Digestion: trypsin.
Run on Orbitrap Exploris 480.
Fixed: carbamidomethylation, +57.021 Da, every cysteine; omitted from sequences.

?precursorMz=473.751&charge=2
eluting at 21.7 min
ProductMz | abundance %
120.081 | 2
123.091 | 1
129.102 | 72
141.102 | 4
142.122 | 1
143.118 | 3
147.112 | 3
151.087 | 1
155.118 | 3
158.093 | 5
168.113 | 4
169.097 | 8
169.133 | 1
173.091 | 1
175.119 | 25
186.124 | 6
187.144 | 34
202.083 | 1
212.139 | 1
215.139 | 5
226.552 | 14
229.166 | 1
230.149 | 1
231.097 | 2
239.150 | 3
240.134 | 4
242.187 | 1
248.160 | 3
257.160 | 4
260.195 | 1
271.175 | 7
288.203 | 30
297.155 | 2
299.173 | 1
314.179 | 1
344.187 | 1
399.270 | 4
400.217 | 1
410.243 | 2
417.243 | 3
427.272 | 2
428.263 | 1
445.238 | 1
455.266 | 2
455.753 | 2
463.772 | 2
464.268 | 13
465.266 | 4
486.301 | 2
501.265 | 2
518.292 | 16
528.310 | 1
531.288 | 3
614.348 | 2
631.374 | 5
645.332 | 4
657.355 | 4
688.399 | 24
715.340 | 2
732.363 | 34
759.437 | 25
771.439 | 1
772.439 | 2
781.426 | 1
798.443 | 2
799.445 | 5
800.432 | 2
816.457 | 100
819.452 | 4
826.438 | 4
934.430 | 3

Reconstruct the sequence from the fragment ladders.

Precursor: m/z 473.751; charge: 2+; neutral mass: 945.487 Da.

y fragments, read from the C-terminus, starting with one water and one proton (19.018):
y1 175.119: +156.101 = R
y2 288.203: +113.084 = L/I
y3 417.243: +129.040 = E
y4 531.288: +114.045 = N
y5 645.332: +114.044 = N
y6 732.363: +87.031 = S
Last y -> MH+ (whole peptide): 214.13 = a gap (could be L/I + T, in either order)

These singly charged ions give only part of the sequence: [214.13 Da]SNNELR. L stands for leucine or isoleucine, which have the same mass.

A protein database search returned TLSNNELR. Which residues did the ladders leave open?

214.13 Da is TL, whose residues add up to 214.132.
Whole peptide: calculated 945.488 Da, measured 945.487.

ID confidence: 0.99
Peak identities:
mz,ion
187.144,a(2)
732.363,y(6)
288.203,y(2)
175.119,y(1)
271.175,y(2)-NH3
158.093,y(1)-NH3
215.139,b(2)
645.332,y(5)
417.243,y(3)
531.288,y(4)
715.340,y(6)-NH3
400.217,y(3)-NH3